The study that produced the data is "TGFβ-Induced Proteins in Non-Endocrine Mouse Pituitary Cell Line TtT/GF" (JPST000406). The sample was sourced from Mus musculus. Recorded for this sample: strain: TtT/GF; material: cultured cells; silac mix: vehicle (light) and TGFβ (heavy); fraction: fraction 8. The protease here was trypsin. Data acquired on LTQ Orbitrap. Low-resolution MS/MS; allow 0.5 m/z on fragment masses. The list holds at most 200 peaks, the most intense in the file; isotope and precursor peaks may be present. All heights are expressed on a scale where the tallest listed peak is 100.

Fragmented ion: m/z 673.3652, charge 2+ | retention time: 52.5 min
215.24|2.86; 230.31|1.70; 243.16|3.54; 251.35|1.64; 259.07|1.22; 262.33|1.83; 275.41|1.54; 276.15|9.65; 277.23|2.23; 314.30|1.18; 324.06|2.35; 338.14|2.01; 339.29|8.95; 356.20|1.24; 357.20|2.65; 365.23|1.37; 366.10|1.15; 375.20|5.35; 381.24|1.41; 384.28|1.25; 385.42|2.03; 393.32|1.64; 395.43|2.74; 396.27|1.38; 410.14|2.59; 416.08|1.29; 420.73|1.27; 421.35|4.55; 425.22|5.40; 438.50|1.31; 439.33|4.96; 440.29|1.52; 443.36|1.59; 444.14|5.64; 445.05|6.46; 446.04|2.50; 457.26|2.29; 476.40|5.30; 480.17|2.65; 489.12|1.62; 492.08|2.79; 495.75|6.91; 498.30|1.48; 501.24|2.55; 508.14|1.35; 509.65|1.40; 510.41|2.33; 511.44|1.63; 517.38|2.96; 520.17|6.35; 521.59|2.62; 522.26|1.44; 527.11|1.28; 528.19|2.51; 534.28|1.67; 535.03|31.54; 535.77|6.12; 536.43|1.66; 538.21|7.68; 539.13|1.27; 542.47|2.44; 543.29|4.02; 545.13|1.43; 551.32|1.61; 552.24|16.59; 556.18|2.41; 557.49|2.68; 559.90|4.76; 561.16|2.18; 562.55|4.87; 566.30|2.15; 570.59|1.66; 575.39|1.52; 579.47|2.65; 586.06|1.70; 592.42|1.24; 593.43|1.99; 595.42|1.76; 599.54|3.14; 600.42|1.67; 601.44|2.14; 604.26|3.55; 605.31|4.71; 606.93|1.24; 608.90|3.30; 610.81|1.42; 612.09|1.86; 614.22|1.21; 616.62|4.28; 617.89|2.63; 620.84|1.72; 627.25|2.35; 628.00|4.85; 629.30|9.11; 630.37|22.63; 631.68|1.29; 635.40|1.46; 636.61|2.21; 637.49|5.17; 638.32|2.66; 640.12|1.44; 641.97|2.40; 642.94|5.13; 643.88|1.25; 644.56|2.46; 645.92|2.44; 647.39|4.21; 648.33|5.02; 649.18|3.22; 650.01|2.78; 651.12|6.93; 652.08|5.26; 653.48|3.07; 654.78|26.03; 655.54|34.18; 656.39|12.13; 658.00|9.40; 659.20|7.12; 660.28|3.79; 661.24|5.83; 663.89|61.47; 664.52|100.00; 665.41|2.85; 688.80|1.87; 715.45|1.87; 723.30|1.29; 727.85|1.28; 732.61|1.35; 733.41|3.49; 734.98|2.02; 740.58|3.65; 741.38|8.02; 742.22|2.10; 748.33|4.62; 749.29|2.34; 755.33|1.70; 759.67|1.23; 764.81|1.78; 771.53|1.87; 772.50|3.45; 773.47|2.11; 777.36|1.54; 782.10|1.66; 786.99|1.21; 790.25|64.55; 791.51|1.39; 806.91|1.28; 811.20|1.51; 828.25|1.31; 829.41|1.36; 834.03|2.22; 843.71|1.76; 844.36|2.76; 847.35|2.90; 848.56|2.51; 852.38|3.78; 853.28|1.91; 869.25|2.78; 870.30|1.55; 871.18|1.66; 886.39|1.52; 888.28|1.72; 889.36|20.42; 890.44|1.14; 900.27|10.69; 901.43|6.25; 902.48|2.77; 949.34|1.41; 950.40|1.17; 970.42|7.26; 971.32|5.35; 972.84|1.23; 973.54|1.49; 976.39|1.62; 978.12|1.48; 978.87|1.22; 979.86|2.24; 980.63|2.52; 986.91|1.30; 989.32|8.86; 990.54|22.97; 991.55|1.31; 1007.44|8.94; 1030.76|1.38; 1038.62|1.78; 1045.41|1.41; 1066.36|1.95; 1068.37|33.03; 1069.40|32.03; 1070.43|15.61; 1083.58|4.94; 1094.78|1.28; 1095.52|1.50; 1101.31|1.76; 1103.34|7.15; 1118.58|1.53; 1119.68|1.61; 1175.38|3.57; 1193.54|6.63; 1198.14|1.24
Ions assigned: 664.52 -> prec-H2O²⁺ | 790.25 -> y6 | 990.54 -> y8 | 889.36 -> y7 | 552.24 -> y9²⁺ | 339.29 -> y2 | 1007.44 -> b9 | 989.32 -> b9-H2O | 741.38 -> b7 | 538.21 -> b5-H2O | 1193.54 -> b10 | 605.31 -> y4 | 852.38 -> b8-H2O | 243.16 -> b2 | 556.18 -> b5 | 457.26 -> b4 | 742.22 -> b7 M+1 | 338.14 -> b3-H2O | 853.28 -> b8-H2O M+1 | 991.55 -> y8 M+1 | 539.13 -> b5-H2O M+1 | 890.44 -> y7 M+1
Peptide: ELLTVGQEHWK(+6) - 99%
PTMs: a heavy SILAC label on K11
Molecular formula: C55[13C]6H94N16O18
Monoisotopic mass: 1344.7133 Da
Error: +1.9 ppm
Share of listed intensity explained: 29%
Bonds covered: 7 of 10
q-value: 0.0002
From protein: Sorting nexin-9 (Snx9, Q91VH2)